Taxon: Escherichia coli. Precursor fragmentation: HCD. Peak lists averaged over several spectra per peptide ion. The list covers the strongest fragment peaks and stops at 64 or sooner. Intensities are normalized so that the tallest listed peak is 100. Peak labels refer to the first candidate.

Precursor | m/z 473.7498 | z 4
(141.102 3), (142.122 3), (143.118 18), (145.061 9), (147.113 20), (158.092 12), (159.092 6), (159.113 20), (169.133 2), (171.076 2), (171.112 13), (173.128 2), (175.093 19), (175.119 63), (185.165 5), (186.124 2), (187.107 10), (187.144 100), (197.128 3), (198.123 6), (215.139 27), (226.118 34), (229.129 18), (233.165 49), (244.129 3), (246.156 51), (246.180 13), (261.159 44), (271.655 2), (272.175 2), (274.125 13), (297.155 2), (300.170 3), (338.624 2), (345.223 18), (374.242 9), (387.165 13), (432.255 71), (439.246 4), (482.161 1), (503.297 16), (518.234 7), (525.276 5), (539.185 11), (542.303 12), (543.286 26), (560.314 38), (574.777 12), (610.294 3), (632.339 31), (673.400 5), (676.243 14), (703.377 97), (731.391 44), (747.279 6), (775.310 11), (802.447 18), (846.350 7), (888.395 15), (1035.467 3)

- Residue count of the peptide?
  The peptide has 17 residues.

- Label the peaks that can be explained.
  432.255,y4
175.119,y1
246.156,y2
233.165,a2
261.159,b2
560.314,y5
543.286,y5-NH3
159.113,internal SV-CO
143.118,internal VA-CO
229.129,y2-NH3
345.223,y3
171.112,internal VA
542.303,y5-H2O
574.777,b10 2+
158.092,y1-NH3
187.107,internal SV
374.242,b3
673.400,y6
610.294,b11 2+
271.655,y5-H2O 2+
482.161,internal HDND

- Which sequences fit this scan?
  IFIVHGHDNDALQSVAR (confidence 0.99)

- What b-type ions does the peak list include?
  b2, b3, b10 and b11.